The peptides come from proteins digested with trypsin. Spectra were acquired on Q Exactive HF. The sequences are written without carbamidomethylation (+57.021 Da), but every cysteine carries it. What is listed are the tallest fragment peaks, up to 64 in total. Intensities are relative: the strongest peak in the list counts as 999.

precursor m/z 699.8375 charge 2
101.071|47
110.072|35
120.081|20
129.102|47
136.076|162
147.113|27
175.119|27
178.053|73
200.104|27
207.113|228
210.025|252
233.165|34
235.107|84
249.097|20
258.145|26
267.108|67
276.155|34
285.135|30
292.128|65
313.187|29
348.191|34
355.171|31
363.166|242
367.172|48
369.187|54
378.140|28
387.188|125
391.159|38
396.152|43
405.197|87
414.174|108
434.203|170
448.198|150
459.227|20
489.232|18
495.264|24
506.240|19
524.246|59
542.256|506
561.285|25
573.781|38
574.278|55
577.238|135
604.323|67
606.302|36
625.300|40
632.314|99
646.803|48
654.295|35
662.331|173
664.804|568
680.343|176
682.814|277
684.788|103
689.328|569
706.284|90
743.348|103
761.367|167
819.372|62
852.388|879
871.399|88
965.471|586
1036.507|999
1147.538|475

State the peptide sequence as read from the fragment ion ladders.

Converting the precursor at m/z 699.8375 (2+) to neutral mass gives 1397.660 Da.

With water plus a proton (19.018) as the starting point, the y ladder from the C-terminus reads:
y1 147.113: +128.095 = K
y2 276.155: +129.042 = E
y3 405.197: +129.042 = E
y4 542.256: +137.059 = H
y5 689.328: +147.072 = F
y6 852.388: +163.060 = Y
y7 965.471: +113.083 = L/I
y8 1036.507: +71.036 = A
Last y -> MH+ (whole peptide): 362.16 = an open gap

Take a proton (1.007) as the start and read the b series from the N-terminus:
b2 235.107: +234.100 = a mass that would fit A + Y, or F + S, or H + P
b3 363.166: +128.059 = Q
b4 434.203: +71.037 = A

Result: <gap 234.100>QALYFHEEK, incomplete where a mass is shown. Any L could be I.

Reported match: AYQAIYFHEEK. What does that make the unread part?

AY weighs 234.100, for the gap of 234.100.
The peptide's calculated mass is 1397.662 Da.

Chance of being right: 99%
Labelled peaks:
- 1036.507: y(8)
- 852.388: y(6)
- 965.471: y(7)
- 689.328: y(5)
- 542.256: y(4)
- 1147.538: y(9)-NH3
- 363.166: b(3)
- 207.113: a(2)
- 434.203: b(4)
- 136.076: imm Y
- 448.198: int(YFH)
- 577.238: int(YFHE)
- 387.188: y(3)-H2O
- 414.174: int(FHE)
- 405.197: y(3)
- 235.107: b(2)
- 267.108: int(HE)
- 292.128: int(YQ)
- 524.246: y(4)-H2O
- 574.278: y(9)-NH3²⁺
- 129.102: y(1)-H2O
- 101.071: imm Q
- 396.152: int(HEE)
- 573.781: y(9)-H2O²⁺
- 110.072: imm H
- 348.191: int(AIY)
- 276.155: y(2)
- 285.135: int(FH)
- 313.187: int(QAI)
- 378.140: int(HEE-H2O)
- 147.113: y(1)
- 200.104: int(QA)
- 258.145: y(2)-H2O
- 561.285: int(IYFH)
- 249.097: int(HE-H2O)
- 120.081: imm F
- 489.232: b(8)-NH3²⁺